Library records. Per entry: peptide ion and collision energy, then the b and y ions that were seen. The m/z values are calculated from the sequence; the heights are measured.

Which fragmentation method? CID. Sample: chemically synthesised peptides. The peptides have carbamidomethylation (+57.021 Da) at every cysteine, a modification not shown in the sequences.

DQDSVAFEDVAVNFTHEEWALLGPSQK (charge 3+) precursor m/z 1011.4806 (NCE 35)
[359.120,2] [b3]
[446.152,2] [b4]
[459.256,4] [y4]
[516.278,8] [y5]
[545.220,3] [b5]
[616.257,3] [b6]
[629.362,4] [y6]
[697.857,2] [y12(2+)]
[742.446,3] [y7]
[763.326,2] [b7]
[813.483,3] [y8]
[821.915,2] [y14(2+)]
[878.936,12] [y15(2+)]
[892.368,3] [b8]
[928.471,7] [y16(2+)]
[963.989,9] [y17(2+)]
[999.562,5] [y9]
[1071.037,12] [y19(2+)]
[1106.464,1] [b10]
[1110.479,1] [b19(2+)]
[1128.605,2] [y10]
[1135.558,22] [y20(2+)]
[1145.998,4] [b20(2+)]
[1177.501,1] [b11]
[1202.540,5] [b21(2+)]
[1209.092,47] [y21(2+)]
[1244.611,100] [y22(2+)]
[1259.082,14] [b22(2+)]
[1276.569,3] [b12]
[1287.593,13] [b23(2+)]
[1294.145,17] [y23(2+)]
[1337.661,13] [y24(2+)]
[1395.174,31] [y25(2+)]
[1443.664,1] [b26(2+)]

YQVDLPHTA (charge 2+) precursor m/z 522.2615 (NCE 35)
[292.129,76] [b2]
[328.162,4] [y3]
[391.198,24] [b3]
[425.214,25] [y4]
[427.214,1] [b7(2+)]
[440.730,5] [y8(2+)]
[477.738,6] [b8(2+)]
[506.225,9] [b4]
[538.298,12] [y5]
[619.309,14] [b5]
[653.325,42] [y6]
[752.394,100] [y7]
[853.420,2] [b7]

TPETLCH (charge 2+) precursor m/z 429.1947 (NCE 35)
[156.077,10] [y1]
[199.108,13] [b2]
[316.107,13] [y2]
[328.150,6] [b3]
[330.145,1] [y5(2+)]
[378.671,100] [y6(2+)]
[530.239,19] [y4]
[542.282,2] [b5]
[659.282,27] [y5]
[702.313,3] [b6]
[756.334,5] [y6]

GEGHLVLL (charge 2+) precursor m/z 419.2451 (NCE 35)
[132.102,21] [y1]
[187.071,3] [b2]
[245.186,38] [y2]
[344.254,5] [y3]
[353.698,25] [b7(2+)]
[381.152,2] [b4]
[390.734,3] [y7(2+)]
[494.236,2] [b5]
[593.304,46] [b6]
[594.397,13] [y5]
[651.419,4] [y6]
[706.388,100] [b7]

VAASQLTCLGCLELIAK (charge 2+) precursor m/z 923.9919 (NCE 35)
[329.182,2] [b4]
[331.234,6] [y3]
[444.318,10] [y4]
[457.241,4] [b5]
[570.325,10] [b6]
[573.361,9] [y5]
[671.372,5] [b7]
[686.445,10] [y6]
[759.905,6] [y13(2+)]
[803.421,11] [y14(2+)]
[831.403,9] [b8]
[838.939,11] [y15(2+)]
[846.475,19] [y7]
[874.458,2] [y16(2+)]
[903.497,100] [y8]
[944.487,19] [b9]
[1001.508,7] [b10]
[1016.581,31] [y9]
[1161.539,5] [b11]
[1176.612,51] [y10]
[1274.623,7] [b12]
[1277.659,78] [y11]
[1390.743,30] [y12]
[1403.666,12] [b13]
[1516.750,10] [b14]
[1518.802,5] [y13]
[1605.834,2] [y14]
[1629.834,21] [b15]
[1700.871,4] [b16]

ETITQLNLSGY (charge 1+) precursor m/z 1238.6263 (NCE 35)
[439.219,2] [y4]
[553.262,9] [y5]
[573.288,3] [b5]
[666.346,13] [y6]
[686.372,12] [b6]
[794.404,8] [y7]
[800.415,12] [b7]
[895.452,100] [y8]
[913.499,52] [b8]
[1000.531,38] [b9]
[1008.536,5] [y9]
[1057.552,20] [b10]

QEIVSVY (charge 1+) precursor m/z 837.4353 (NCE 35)
[258.108,3] [b2]
[371.193,20] [b3]
[467.250,5] [y4]
[470.261,25] [b4]
[557.293,25] [b5]
[580.334,8] [y5]
[656.361,100] [b6]

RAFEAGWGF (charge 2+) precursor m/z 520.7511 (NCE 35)
[166.086,20] [y1]
[223.108,53] [y2]
[375.214,4] [b3]
[409.187,10] [y3]
[409.701,14] [b7(2+)]
[438.212,29] [b8(2+)]
[466.208,10] [y4]
[504.257,16] [b4]
[537.246,9] [y5]
[575.294,15] [b5]
[632.315,17] [b6]
[666.288,3] [y6]
[813.357,1] [y7]
[818.394,100] [b7]
[875.416,36] [b8]